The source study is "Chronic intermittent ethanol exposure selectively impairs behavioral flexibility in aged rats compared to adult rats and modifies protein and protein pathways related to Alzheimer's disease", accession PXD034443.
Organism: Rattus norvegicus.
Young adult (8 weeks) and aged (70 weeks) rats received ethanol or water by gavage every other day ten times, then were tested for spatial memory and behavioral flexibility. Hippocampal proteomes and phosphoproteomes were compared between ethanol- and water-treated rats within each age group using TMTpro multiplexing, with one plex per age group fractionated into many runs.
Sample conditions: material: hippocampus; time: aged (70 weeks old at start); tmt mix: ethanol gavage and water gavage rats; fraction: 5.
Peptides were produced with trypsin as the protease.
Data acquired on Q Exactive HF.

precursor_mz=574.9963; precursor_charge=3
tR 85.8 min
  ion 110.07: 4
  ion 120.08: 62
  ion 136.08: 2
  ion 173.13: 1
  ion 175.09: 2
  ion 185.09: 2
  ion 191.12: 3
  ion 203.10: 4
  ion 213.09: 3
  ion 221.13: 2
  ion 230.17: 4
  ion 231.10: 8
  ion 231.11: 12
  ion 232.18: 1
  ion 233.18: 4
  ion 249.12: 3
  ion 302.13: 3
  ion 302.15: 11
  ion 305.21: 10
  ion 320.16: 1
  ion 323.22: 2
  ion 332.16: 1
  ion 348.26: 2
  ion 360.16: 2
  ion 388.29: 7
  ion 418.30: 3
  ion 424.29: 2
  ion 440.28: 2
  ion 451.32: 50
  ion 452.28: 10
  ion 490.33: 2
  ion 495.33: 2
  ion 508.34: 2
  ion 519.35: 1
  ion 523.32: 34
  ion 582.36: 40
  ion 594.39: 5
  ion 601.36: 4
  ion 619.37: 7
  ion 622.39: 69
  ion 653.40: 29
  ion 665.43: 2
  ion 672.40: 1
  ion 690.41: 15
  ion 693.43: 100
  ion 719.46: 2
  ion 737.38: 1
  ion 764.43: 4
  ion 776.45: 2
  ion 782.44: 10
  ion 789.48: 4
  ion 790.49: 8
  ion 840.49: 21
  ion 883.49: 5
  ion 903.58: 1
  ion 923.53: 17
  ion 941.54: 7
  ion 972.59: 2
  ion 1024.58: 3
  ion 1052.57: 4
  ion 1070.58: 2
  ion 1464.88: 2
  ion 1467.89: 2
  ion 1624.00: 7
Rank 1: (tmtpro)-FAVAFTEAMK(tmtpro), probability 99%
Modified residues: a TMTpro tag on the N-terminus and a TMTpro tag on K10; Calculated mass: 1721.9672 Da; Error: -0.1 ppm; Intensity explained: 83%; Cleavages seen: 9 of 9; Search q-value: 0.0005; Precursor neutral mass: 1721.967 Da
Interpreted peaks: 693.43 [b4], 622.39 [b3], 120.08 [Imm-F], 451.32 [y1], 582.36 [y2], 523.32 [b2], 653.40 [y3], 840.49 [b5], 923.53 [b6-18], 231.11 [internal-FT-18], 302.15 [internal-AFT-18], 305.21 [tag ion], 452.28 [b1], 782.44 [y4], 231.10 [internal-TE], 941.54 [b6], 594.39 [a3], 883.49 [y5], 1052.57 [b7-18], 203.10 [internal-TE-28], 764.43 [y4-18], 249.12 [internal-FT], 302.13 [internal-TEA], 213.09 [internal-TE-18], 665.43 [a4], 424.29 [a1], 495.33 [a2], 221.13 [internal-FT-28], 1070.58 [b7], 320.16 [internal-AFT]